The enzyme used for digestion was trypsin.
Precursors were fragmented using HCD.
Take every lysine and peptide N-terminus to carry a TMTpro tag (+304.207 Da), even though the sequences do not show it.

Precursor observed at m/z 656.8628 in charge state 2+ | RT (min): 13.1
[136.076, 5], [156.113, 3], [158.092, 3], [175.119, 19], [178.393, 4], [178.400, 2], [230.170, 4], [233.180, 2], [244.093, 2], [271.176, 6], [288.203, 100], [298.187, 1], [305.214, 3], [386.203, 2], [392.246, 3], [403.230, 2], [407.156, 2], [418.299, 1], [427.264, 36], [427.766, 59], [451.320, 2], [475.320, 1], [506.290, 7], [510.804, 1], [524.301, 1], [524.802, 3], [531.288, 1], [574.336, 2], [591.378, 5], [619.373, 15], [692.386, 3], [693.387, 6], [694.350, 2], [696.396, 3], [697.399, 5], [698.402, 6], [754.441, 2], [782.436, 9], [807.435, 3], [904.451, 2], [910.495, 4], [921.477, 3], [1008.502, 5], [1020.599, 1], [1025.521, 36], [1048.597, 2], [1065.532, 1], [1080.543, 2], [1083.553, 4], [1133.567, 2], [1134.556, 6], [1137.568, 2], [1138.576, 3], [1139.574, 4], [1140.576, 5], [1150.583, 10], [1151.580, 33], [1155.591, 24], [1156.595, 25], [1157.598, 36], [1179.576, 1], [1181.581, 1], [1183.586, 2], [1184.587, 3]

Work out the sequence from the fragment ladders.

For the precursor at m/z 656.8628 in charge state 2+, the neutral mass is 1311.711 Da.

With water plus a proton (19.018) as the starting point, the y ladder from the C-terminus reads:
y1 175.119: +156.101 = R
y2 288.203: +113.084 = L/I
y3 403.230: +115.027 = D
y4 531.288: +128.058 = Q
y5 694.350: +163.062 = Y
y6 807.435: +113.085 = L/I
y7 921.477: +114.042 = N
From the end of the y ladder to the whole peptide (MH+): 391.24 = S with the terminal +304.21

The b series is read from the N-terminus and starts from a proton (1.007):
b1 392.246: +391.239 = S with the terminal +304.21
b2 506.290: +114.044 = N
b3 619.373: +113.083 = L/I
b4 782.436: +163.063 = Y
b5 910.495: +128.059 = Q
b6 1025.521: +115.026 = D
(MH+ - H2O) less the final b ion: 269.19 = a gap (could be L/I + R, in either order)

Peptide: SNLYQDIR | calculated mass: 1311.711 Da. The masses do not tell L from I, so that choice is not read from the ladders.

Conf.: firm, 99%
Marked peaks: 136.076 imm. Y, 158.092 y(1)-NH3+, 175.119 y(1)+, 244.093 int. QD, 271.176 y(2)-NH3+, 288.203 y(2)+, 305.214 cleaved tag, 386.203 y(3)-NH3+, 392.246 b(1)+, 403.230 y(3)+, 407.156 int. YQD, 506.290 b(2)+, 531.288 y(4)+, 591.378 a(3)+, 619.373 b(3)+, 694.350 y(5)+, 754.441 a(4)+, 782.436 b(4)+, 807.435 y(6)+, 904.451 y(7)-NH3+, 910.495 b(5)+, 921.477 y(7)+, 1008.502 b(6)-NH3+, 1025.521 b(6)+